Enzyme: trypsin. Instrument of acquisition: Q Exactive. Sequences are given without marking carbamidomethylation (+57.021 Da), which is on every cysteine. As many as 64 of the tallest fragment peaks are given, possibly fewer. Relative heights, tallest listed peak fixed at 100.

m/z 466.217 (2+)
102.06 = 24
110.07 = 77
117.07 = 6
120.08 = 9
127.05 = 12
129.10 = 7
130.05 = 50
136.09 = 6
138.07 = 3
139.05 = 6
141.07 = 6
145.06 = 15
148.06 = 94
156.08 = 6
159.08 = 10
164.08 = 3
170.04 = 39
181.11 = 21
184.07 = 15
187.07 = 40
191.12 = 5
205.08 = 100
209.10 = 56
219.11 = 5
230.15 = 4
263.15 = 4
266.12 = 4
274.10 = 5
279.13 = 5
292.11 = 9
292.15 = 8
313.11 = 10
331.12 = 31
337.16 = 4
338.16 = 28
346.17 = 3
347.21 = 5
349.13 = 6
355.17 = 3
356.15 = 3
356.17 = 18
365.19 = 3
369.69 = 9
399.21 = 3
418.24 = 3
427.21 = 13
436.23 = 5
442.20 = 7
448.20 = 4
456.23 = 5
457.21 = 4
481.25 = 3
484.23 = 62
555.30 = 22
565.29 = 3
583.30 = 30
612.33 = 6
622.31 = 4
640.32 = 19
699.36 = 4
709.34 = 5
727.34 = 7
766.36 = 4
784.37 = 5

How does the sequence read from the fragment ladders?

The neutral mass is 930.419 Da for the 2+ precursor at m/z 466.217.

For the y series, read from the C-terminus and start from water plus a proton (19.018):
y1 148.06: +129.04 = E
y2 205.08: +57.02 = G
y3 292.11: +87.03 = S
y4 349.13: +57.02 = G
y5 448.20: +99.07 = V
The last y ion falls 483.23 short of MH+, which corresponds to an unassigned stretch

Starting from a proton (1.007), the b series reads from the N-terminus:
b2 209.10: +208.09 = a gap (could be A + H, in either order)
b3 356.17: +147.07 = F
b4 427.21: +71.04 = A
b5 484.23: +57.02 = G
b6 583.30: +99.07 = V
b7 640.32: +57.02 = G
b8 727.34: +87.02 = S
b9 784.37: +57.03 = G
Beyond the last b ion, up to the whole peptide (MH+, less water): 129.05 = E

Combined: [208.09]FAGVGSGE. These steps give only the mass of each gap.

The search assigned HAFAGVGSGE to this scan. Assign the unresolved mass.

HA accounts for the 208.09 gap (calc. 208.096).
Calculated mass 930.420 Da; observed 930.419 Da.

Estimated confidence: 0.99
Marked peaks:
imm E	102.06
imm H	110.07
int(GS-CO)	117.07
imm F	120.08
int(GS-H2O)	127.05
y1-H2O	130.05
int(GS)	145.06
y1	148.06
a2	181.11
y2-H2O	187.07
int(AF-CO)	191.12
y2	205.08
b2	209.10
int(AF)	219.11
y3-H2O	274.10
y3	292.11
b6^2	292.15
y4-H2O	331.12
b3-H2O	338.16
y4	349.13
b8-H2O^2	355.17
b3	356.17
a4	399.21
b4	427.21
y5	448.20
a5	456.23
p-H2O^2	457.21
b5	484.23
a6	555.30
b6-H2O	565.29
b6	583.30
a7	612.33
b7-H2O	622.31
b7	640.32
a8	699.36
b8-H2O	709.34
b8	727.34
b9-H2O	766.36
b9	784.37